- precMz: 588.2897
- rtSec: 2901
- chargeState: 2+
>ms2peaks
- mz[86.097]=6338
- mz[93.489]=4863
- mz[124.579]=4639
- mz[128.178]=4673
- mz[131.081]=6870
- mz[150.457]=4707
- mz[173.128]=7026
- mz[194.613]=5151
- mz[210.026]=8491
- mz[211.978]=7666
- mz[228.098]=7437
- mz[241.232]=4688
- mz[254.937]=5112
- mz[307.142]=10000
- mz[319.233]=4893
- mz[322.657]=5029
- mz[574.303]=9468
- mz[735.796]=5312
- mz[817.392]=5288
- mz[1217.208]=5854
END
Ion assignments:
y2: 307.14
y5: 574.30
y7: 817.39
b3-18: 228.10
a2: 131.08
L/I immonium: 86.10
Candidate sequences:
1) GTSLENPAVC(+57.02)K: 90%
Elemental formula: C48H82N14O18S
Monoisotopic mass: 1174.5652 Da
Matched intensity: 37%
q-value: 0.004
Protein's organism: Chlamydomonas reinhardtii

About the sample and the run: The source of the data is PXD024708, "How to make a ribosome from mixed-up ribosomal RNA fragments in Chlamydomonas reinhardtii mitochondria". The sample was obtained from Chlamydomonas reinhardtii. Enzyme: trypsin. What were the spectra measured on? Q Exactive.